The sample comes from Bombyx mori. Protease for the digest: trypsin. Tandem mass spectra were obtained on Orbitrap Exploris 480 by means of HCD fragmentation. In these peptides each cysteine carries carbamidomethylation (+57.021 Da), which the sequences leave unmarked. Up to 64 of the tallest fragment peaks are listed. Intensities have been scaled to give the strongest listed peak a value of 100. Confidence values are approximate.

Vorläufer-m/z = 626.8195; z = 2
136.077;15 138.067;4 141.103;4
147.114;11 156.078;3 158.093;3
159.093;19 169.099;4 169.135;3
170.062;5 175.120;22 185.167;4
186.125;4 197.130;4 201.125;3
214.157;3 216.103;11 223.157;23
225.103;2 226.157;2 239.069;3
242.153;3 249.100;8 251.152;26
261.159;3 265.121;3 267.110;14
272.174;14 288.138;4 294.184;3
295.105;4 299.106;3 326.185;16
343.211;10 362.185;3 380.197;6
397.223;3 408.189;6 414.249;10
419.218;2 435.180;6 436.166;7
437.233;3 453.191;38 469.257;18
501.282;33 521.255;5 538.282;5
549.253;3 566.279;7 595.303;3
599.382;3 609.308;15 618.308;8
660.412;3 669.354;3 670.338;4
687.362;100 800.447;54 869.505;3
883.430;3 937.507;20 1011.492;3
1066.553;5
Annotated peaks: 175.120 y1; 343.211 y3; 414.249 y4; 501.282 y5; 687.362 y6; 800.447 y7; 937.507 y8; 469.257 y8++; 1066.553 y9; 453.191 b3; 566.279 b4; 158.093 y1-NH3; 326.185 y3-NH3; 397.223 y4-NH3; 669.354 y6-H2O; 670.338 y6-NH3; 435.180 b3-H2O; 288.138 a2; 538.282 a4; 618.308 p-NH3++; 141.103 internal-AP-CO; 169.099 internal-AP; 223.157 internal-HL-CO; 249.100 internal-EH-H2O; 251.152 internal-HL; 267.110 internal-EH; 362.185 internal-EHL-H2O; 380.197 internal-EHL; 437.233 internal-HLW; 159.093 immonium W
What it could be:
1) WEHLWSAPAR | 99%
Modifications: none
Chemical formula: C59H81N17O14
Theoretical neutral mass: 1251.6149 Da
Backbone bonds with an ion: 8 of 9
Order taken from the database: P8-A9